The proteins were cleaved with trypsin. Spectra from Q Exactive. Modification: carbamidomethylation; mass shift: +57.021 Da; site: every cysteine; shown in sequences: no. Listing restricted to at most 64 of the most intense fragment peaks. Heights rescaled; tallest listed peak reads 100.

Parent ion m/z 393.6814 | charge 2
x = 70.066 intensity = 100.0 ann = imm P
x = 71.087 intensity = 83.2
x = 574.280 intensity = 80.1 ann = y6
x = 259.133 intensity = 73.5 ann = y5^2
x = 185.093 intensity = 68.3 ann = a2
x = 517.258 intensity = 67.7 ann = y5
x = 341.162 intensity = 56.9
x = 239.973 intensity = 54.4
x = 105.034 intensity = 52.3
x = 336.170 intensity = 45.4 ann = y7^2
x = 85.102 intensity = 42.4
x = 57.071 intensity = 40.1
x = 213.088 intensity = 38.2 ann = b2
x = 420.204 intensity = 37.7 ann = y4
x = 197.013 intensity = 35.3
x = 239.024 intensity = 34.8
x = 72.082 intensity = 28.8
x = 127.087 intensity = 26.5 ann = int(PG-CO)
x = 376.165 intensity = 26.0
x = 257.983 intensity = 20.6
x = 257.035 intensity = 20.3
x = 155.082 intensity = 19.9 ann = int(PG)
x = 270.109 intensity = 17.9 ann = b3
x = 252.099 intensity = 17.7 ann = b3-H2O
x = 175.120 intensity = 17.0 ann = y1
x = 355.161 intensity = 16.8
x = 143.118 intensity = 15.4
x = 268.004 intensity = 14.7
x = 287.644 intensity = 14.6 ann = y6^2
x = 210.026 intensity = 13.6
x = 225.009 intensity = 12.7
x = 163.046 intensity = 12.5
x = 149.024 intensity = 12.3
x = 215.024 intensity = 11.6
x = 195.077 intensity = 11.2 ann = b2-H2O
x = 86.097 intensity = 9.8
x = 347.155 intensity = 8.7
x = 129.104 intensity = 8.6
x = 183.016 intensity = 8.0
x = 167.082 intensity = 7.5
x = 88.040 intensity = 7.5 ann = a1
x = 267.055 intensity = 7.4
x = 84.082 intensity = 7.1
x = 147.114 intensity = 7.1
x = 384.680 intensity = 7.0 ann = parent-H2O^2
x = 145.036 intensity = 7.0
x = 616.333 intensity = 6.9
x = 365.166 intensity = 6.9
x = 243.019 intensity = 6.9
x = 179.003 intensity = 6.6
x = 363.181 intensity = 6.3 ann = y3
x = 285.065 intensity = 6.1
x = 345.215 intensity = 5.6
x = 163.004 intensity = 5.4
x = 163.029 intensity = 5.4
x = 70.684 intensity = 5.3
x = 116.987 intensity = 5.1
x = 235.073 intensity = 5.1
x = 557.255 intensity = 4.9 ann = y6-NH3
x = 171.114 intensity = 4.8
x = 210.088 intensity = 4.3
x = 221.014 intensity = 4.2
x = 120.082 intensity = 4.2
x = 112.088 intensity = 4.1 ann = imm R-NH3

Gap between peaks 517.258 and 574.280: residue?
A difference of 57.022 is observed; it matches glycine (G), residue mass 57.021.

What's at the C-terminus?
Arginine (R).

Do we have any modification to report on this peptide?
No, there is none to report.

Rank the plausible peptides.
1. DPGPGGMR	99%

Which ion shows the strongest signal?
The peak at m/z 70.066 is imm P: the immonium ion of proline.

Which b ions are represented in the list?
b2 and b3.

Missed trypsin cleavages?
No missed cleavages.